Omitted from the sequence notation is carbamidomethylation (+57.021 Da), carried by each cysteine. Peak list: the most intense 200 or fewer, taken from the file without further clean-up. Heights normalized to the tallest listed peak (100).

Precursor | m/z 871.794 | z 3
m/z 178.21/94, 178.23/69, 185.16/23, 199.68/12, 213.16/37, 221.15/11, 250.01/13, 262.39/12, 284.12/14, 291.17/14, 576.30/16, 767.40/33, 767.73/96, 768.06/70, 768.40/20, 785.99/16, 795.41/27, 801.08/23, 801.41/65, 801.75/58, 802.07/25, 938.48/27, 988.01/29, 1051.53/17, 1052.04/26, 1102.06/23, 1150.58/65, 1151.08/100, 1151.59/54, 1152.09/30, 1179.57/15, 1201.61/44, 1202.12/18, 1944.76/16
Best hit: VLTPTQVK[+114.0429]NRPTSISWDGLDSGK
ID confidence: 0.85
Close rivals: other 0.15
Intensity explained: 36%; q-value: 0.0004; Source protein: Phosphatidylethanolamine-binding protein 1 (PEBP1, P30086); Protein's organism: Homo sapiens; Residues whose order the peaks leave open: V1-L2, Q6-D17, G18-D20, S21-K23
Explained peaks:
- a2, 185.16
- b2, 213.16
- y3, 291.17
- y6, 576.30
- y20+++, 767.40
- y18++, 1051.53
- y18++ iso1, 1052.04
- y19++, 1102.06
- y20++, 1150.58
- y20++ iso1, 1151.08
- y20++ iso2, 1151.59
- y20++ iso3, 1152.09

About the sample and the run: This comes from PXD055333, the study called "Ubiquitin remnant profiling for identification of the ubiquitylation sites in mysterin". The sample was sourced from Homo sapiens. Conditions of this sample: strain: HEK293T; material: cells; genotype: mysterin ATPase mutant (K2426A/K2775A) overexpression; extract: K-ε-GG ubiquitin remnant peptide enrichment. Protease used: trypsin. Setup: Orbitrap Fusion Lumos, HCD.